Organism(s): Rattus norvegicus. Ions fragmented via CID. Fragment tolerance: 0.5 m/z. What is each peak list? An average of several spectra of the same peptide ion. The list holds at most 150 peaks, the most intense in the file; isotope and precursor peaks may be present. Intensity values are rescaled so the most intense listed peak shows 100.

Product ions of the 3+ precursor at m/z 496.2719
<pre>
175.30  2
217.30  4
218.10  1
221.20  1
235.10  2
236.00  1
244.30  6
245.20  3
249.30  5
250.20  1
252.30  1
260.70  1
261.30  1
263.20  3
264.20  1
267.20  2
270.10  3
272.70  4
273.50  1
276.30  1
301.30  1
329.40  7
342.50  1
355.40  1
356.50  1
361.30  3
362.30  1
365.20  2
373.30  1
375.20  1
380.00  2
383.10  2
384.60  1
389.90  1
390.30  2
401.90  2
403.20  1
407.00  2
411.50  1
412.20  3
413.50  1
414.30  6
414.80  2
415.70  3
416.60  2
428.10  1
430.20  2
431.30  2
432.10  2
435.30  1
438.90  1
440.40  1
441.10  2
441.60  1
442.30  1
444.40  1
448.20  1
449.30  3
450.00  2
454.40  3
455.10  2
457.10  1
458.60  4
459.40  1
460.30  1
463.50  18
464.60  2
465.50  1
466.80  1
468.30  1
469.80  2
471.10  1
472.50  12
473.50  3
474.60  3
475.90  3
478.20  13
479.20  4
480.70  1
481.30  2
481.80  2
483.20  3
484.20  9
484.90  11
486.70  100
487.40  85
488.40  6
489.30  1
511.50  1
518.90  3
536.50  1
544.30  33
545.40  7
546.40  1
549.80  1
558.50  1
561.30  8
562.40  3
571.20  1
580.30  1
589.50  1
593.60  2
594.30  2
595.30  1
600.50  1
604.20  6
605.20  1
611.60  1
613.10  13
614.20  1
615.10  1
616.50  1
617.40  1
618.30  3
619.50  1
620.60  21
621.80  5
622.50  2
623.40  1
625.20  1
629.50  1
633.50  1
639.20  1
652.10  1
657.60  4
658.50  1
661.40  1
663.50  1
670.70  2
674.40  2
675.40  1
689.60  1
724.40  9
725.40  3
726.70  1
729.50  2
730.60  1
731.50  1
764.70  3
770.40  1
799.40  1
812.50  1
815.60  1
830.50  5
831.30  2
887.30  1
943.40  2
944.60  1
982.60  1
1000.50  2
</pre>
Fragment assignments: y3 +NTR (390.30) | y4 +P (487.40) | y5 +G (544.30) | y7^2+ +TL (380.00) | y12^2+ (613.10) | b2 +FD (263.20) | b5 +GKI (561.30) | b7 +PA (729.50) | b8 +T (830.50) | b9^2+ +L (472.50) | b9-18^2+ (463.50) | y4 iso1 (488.40) | y5 iso1 (545.40) | b5 iso1 (562.40) | b7 iso1 (730.60)
Peptide candidates:
  FDGKIPATLGPNTR (0.99)
Modified residues: none
Intensity explained: 34%
Protein match: UDP-glucuronosyltransferase 2B37 (Ugt2b37, P19488)
Residues: 340-353
Residues the ladder does not order: F1-D2, G3-I5, P6-A7, N12-R14